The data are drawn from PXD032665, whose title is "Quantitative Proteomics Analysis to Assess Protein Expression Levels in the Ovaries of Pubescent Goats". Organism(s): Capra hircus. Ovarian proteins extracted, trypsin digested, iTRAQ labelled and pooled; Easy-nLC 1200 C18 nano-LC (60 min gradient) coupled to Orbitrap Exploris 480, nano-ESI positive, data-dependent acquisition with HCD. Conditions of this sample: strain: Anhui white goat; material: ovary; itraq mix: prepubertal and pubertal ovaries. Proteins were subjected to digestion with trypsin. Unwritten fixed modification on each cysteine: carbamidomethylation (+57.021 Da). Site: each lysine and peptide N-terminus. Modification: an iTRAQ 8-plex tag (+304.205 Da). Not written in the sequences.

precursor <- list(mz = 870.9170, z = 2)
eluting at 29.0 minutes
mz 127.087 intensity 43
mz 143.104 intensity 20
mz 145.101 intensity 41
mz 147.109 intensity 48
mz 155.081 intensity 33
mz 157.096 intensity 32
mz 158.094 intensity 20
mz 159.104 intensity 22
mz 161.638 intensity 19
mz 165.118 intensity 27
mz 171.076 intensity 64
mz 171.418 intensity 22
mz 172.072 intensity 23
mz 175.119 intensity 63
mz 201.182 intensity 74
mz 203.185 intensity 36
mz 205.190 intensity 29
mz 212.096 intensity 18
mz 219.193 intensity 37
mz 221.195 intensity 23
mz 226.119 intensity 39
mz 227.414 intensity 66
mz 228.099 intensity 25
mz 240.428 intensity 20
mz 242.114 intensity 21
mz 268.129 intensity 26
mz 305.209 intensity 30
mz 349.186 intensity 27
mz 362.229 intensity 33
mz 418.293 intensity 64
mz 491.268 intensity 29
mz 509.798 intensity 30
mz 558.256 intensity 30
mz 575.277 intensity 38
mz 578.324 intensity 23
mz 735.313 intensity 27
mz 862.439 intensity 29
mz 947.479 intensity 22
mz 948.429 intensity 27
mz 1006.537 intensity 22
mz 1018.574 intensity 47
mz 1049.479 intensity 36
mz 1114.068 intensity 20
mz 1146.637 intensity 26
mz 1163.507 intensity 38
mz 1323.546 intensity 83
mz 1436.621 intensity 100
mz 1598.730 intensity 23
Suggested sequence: LCNTNVCPESSR (99%)
Modifications: only the fixed ones
Formula: C62[13C]7H117N22[15N]O25S2
Precursor mass error: -2.5 ppm
Intensity explained: 29%
Protein: Thrombospondin type 1 domain containing 4 (THSD4, A0A8C2R960)
Taxon: Capra hircus
Neutral mass: 1739.819 Da
Stretches of unproven order: N5-V6, P8-E9
Peak annotations: 158.094 -> y1-NH3; 175.119 -> y1; 349.186 -> y3; 418.293 -> b1; 558.256 -> y5-NH3; 575.277 -> y5; 578.324 -> b2; 735.313 -> y6; 948.429 -> y8; 1006.537 -> b6; 1049.479 -> y9; 1163.507 -> y10; 1323.546 -> y11